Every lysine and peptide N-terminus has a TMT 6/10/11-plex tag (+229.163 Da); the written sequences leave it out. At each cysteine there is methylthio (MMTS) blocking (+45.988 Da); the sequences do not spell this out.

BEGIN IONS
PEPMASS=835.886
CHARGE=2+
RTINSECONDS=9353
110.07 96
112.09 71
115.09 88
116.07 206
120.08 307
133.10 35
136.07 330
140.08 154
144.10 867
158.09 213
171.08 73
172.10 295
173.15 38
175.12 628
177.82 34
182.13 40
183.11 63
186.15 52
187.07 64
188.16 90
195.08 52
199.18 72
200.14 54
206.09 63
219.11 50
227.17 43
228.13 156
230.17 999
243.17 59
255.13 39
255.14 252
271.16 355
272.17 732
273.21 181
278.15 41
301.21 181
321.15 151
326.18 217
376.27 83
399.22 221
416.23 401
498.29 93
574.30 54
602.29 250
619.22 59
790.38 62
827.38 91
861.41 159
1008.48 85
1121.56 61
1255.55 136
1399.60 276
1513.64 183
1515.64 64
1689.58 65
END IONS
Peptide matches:
  ADGESTAFLCEPR | 0.99
Mods: only the fixed ones
Calculated monoisotopic mass: 1669.7643 Da
Explained intensity: 53%
Backbone bonds with an ion: 9 of 12
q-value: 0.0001
Measured neutral mass: 1669.757 Da
Residues whose order the peaks leave open: G3-E4, S5-T6, C10-E11
Matched peaks: cleaved tag (230.17), y2 (272.17), y1 (175.12), b2 (416.23), imm. F (120.08), b11 (1399.60), y2-NH3 (255.14), b4 (602.29), y1-NH3 (158.09), a1 (273.21), b1 (301.21), b7 (861.41), y11 (1255.55), b8 (1008.48), imm. R-NH3 (112.09), internal GE (187.07), b6 (790.38), b9 (1121.56), a4 (574.30), internal AF (219.11)

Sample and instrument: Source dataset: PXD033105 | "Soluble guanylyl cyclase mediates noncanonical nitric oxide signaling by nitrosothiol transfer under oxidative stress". Species in the dataset: Mus musculus and Rattus norvegicus. The study asks how soluble guanylyl cyclase (GC1) alpha subunit transfers nitrosothiols to other proteins (transnitrosation) under oxidative stress, including to oxidized thioredoxin 1 and RhoA. Cysteine S-nitrosation targets were identified by TMT-labelled quantitative proteomics with biotin-switch enrichment of modified peptides. Digestion protease: trypsin. The data come from Q Exactive HF.